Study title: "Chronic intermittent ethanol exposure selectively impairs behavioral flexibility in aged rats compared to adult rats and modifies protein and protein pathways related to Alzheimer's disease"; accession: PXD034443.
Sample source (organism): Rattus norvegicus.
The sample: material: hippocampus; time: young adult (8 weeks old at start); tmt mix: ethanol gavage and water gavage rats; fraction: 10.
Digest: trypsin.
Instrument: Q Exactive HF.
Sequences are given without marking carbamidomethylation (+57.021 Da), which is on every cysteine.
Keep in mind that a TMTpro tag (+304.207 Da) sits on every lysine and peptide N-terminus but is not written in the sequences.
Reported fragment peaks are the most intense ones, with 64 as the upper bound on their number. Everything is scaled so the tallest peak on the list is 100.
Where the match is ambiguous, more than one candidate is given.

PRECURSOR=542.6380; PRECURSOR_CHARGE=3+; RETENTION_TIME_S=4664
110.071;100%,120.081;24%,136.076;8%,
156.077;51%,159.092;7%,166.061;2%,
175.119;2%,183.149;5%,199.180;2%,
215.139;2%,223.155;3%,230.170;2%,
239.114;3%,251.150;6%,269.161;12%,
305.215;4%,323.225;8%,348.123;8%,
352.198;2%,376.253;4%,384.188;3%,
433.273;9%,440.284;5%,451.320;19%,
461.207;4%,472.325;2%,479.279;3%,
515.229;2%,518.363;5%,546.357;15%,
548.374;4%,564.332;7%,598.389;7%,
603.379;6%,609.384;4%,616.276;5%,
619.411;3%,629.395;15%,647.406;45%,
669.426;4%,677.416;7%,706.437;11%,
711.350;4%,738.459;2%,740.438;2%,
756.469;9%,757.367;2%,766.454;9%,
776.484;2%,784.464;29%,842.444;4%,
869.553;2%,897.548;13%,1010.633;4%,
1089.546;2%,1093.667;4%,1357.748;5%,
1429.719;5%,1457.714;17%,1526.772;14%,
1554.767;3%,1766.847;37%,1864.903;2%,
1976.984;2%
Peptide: AGLTHIITMDLH (0.90); AGLTHLITMDLH (0.10)
These differ only by I and L, which have the same mass.
Modified residues: only the fixed ones | Chemical formula: C66[13C]7H121N17[15N]2O20S | Calculated mass: 1624.8932 Da | Intensity explained: 62% | Bonds covered: 11 of 11 | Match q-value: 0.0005 | Order not fixed by the main ion series: none
Identified fragments, taking the likeliest candidate: 156.077 y(1)+, 269.161 y(2)+, 384.188 y(3)+, 515.229 y(4)+, 616.276 y(5)+, 842.444 y(7)+, 376.253 b(1)+, 433.273 b(2)+, 546.357 b(3)+, 647.406 b(4)+, 784.464 b(5)+, 897.548 b(6)+, 1010.633 b(7)+, 1357.748 b(10)+, 251.150 y(2)-H2O+, 711.350 y(6)-H2O+, 629.395 b(4)-H2O+, 766.454 b(5)-H2O+, 1093.667 b(8)-H2O+, 518.363 a(3)+, 619.411 a(4)+, 756.469 a(5)+, 869.553 a(6)+, 215.139 int(LT), 239.114 int(TH), 348.123 int(TMD), 352.198 int(LTH), 461.207 int(ITMD), 110.071 imm(H), 305.215 cleaved tag